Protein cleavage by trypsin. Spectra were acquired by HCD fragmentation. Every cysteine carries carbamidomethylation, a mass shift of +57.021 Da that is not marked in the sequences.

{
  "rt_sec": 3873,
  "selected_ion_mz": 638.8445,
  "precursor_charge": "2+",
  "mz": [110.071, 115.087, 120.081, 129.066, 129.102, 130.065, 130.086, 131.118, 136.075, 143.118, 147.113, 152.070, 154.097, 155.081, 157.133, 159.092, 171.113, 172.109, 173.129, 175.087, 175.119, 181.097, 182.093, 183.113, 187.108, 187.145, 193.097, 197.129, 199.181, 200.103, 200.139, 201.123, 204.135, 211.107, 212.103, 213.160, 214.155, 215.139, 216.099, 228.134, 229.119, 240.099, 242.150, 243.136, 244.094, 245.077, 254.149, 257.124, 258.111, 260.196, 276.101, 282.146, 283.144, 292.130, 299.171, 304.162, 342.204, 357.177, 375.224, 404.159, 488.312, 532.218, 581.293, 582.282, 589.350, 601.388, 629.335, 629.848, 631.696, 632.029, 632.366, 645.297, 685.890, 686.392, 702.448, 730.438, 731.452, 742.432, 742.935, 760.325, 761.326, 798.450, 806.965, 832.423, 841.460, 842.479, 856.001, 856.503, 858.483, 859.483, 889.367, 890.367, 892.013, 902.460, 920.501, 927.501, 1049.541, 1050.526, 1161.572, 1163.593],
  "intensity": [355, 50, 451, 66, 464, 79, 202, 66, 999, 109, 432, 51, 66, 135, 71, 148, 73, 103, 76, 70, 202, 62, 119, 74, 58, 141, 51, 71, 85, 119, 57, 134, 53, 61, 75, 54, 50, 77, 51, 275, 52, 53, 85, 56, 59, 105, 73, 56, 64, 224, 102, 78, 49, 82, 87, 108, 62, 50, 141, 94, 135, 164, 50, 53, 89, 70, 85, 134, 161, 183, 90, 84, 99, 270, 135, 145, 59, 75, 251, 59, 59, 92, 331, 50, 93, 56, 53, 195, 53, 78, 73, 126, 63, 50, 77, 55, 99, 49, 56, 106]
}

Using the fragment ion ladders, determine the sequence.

At charge 2+, a precursor m/z of 638.8445 gives a neutral mass of 1275.674 Da.

Stepping through the y ions from the C-terminus, beginning from water plus a proton (19.018):
y1 147.113: +128.095 = K
y3 375.224: +228.111 = a gap (could be D + L/I, or E + V, or M + P, in either order)
y4 488.312: +113.088 = L/I
y5 589.350: +101.038 = T
y6 702.448: +113.098 = L/I
y? 920.501: +218.053 = a gap (could be A + M(+15.99), or M + S, in either order)
y? 1049.541: +129.040 = E
y? 1163.593: +114.052 = N
Last y ion to whole peptide (MH+): 113.09 = L/I

In the b series, reading runs from the N-terminus and begins at a proton (1.007):
b2 228.134: +227.127 = a gap (could be A + R, or L/I + N, or Q + V, in either order)
b3 357.177: +129.043 = E
b? 902.460: +545.283 = an open gap
Delta mass, final b ion to full peptide (MH+ minus water): 356.21 = an open gap

Together the steps give LNE[218.053]LTL[228.111]K, with each open stretch written as its mass. Each L may be isoleucine.

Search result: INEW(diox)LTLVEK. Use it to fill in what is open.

W(diox) accounts for the 218.053 gap (calc. 218.069).
VE accounts for the 228.111 gap (calc. 228.111).
The whole peptide comes to 1275.671 Da, against 1275.674 measured.

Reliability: fairly high, 90%
Ions assigned:
y1-H2O: 129.10
y1-NH3: 130.09
y1: 147.11
imm. W: 159.09
a2: 200.14
b2-NH3: 211.11
b2: 228.13
b3: 357.18
y3: 375.22
y4: 488.31
y5: 589.35
y6: 702.45
b7: 902.46
y7: 920.50
y8: 1049.54
y9: 1163.59